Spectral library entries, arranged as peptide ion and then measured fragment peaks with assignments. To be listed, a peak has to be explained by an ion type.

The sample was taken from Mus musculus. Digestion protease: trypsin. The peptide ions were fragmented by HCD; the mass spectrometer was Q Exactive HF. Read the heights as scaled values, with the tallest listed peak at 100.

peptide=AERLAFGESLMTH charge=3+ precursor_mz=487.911
(102.0554, 30) immonium E
(104.0532, 8) immonium M
(110.0717, 28) immonium H
(120.0811, 100) immonium F
(156.0768, 73) y1
(159.0764, 8) internal GE-CO
(173.0922, 5) a2
(173.1286, 21) internal SL-CO
(187.0714, 15) internal GE
(201.1231, 13) internal SL
(205.0974, 6) internal FG
(233.0947, 5) internal MT
(239.1142, 12) y2-H2O
(257.1245, 42) y2
(357.1872, 9) b3
(388.1640, 33) y3
(470.2744, 13) b4
(501.2481, 14) y4
(513.3134, 14) a5
(541.3040, 83) b5
(588.2796, 28) y5
(660.3872, 16) a6
(688.3793, 23) b6
(745.4012, 37) b7
(756.3362, 5) y7-H2O
(774.3405, 12) y7
(846.4496, 8) a8
(874.4438, 17) b8
(943.4534, 7) b9-H2O
(961.4749, 7) b9
Conf.: 99%

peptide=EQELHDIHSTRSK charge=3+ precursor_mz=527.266
(102.0555, 30) a1
(110.0716, 67) immonium H
(129.1024, 35) y1-H2O
(130.0867, 20) y1-NH3
(147.1130, 9) y1
(240.0979, 50) b2-H2O
(241.0816, 6) b2-NH3
(251.1487, 16) internal LH
(253.0929, 19) internal HD
(258.1089, 8) b2
(349.1925, 6) y6-H2O^2+
(358.1967, 47) y6^2+
(366.1772, 10) internal LHD
(369.1424, 24) b3-H2O
(405.7332, 9) y7-H2O^2+
(414.7393, 28) y7^2+
(472.2536, 19) y8^2+
(492.7342, 6) b8-H2O^2+
(521.2626, 100) prec-H2O^3+
(531.7764, 8) y9-H2O^2+
(540.7820, 80) y9^2+
(560.3129, 6) y5-H2O
(578.3253, 70) y5
(597.3255, 27) y10^2+
(652.8414, 26) y11-H2O^2+
(661.8469, 44) y11^2+
(715.3862, 22) y6
(717.3483, 20) b12^2+
(734.3141, 37) b6-H2O
(752.3268, 6) b6
(943.4988, 19) y8
Conf.: 99%

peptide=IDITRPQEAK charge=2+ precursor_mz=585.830
(101.0712, 11) immonium Q
(102.0556, 11) immonium E
(129.1024, 80) y1-H2O
(130.0865, 53) y1-NH3
(147.1129, 91) y1
(200.1390, 12) y2-H2O
(201.1234, 37) a2
(218.1500, 91) y2
(226.1190, 9) internal PQ
(229.1185, 53) b2
(329.1827, 11) y3-H2O
(342.2018, 7) b3
(347.1917, 9) y3
(355.1622, 7) internal PQE
(463.2619, 7) y8-NH3^2+
(471.7724, 99) y8^2+
(477.2584, 10) b8^2+
(529.2867, 43) y9^2+
(572.3060, 29) y5
(576.8284, 13) prec-H2O^2+
(599.3526, 30) b5
(711.3798, 7) y6-NH3
(728.4025, 16) y6
(811.4373, 7) y7-H2O
(812.4286, 16) y7-NH3
(824.4576, 17) b7
(829.4534, 59) y7
(925.5157, 29) y8-NH3
(942.5392, 53) y8
(953.5068, 100) b8
(996.5547, 15) a9
(1024.5454, 48) b9
(1039.5582, 11) y9-H2O
(1040.5455, 15) y9-NH3
(1057.5640, 74) y9
Conf.: 99%